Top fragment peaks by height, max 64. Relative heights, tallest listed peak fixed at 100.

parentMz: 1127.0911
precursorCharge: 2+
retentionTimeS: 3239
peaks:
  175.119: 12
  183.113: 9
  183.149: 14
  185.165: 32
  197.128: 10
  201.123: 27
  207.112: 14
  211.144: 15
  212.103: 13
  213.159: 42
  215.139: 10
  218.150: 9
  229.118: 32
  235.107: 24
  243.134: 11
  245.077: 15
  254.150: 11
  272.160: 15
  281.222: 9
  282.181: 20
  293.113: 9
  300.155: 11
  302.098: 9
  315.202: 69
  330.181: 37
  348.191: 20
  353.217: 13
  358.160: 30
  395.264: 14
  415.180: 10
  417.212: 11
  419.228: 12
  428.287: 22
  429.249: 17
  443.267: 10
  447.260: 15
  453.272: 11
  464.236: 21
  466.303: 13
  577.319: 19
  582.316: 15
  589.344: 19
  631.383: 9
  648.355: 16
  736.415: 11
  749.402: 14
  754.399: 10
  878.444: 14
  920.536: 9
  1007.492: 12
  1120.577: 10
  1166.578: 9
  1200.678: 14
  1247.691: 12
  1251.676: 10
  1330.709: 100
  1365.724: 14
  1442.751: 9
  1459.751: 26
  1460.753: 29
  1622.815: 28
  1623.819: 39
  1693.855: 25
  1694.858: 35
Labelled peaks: 464.236 is y4, 577.319 is y5 +L, 648.355 is y6 +A, 749.402 is y7 +T, 878.444 is y8 +E, 1007.492 is y9 +E, 1120.577 is y10 +L, 1330.709 is y12 +PL, 1459.751 is y13 +E, 1622.815 is y14 +Y, 1693.855 is y15 +A, 213.159 is b2 +VL, 447.260 is b4 +FS, 631.383 is b6 +LA, 429.249 is b4-H2O, 185.165 is a2, 254.150 is internal SLA-H2O, 272.160 is internal SLA, 330.181 is internal LFS-H2O, 348.191 is internal LFS, 419.228 is internal FSLA, 453.272 is internal EPLL, 582.316 is internal PLLEE, 1460.753 is y13 isotope, 1623.819 is y14 isotope, 1694.858 is y15 isotope
First choice: VLFSLAYEPLLEETALSTEK
Match probability: 90%
Other possibilities: nothing close
Mods: none
Molecular formula: C104H165N21O34
Calculated mass: 2252.1828 Da
Share of listed intensity explained: 52%
From protein: Zinc protease, putative (COPRO5265_0537, B5Y7Z9)
Position in protein: 100-119
Protein's organism: Coprothermobacter proteolyticus
Precursor neutral mass: 2252.168 Da

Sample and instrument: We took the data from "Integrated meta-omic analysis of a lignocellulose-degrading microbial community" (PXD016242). Sample conditions: organism: SEM1b microbial consortium (Ruminiclostridium thermocellum, Coprothermobacter proteolyticus, Methanothermobacter thermautotrophicus and others); material: cells from culture; medium: spruce cellulose medium; time: 18 h. Digestion: trypsin. Mass spectrometer: Q Exactive. Fragmentation method: HCD.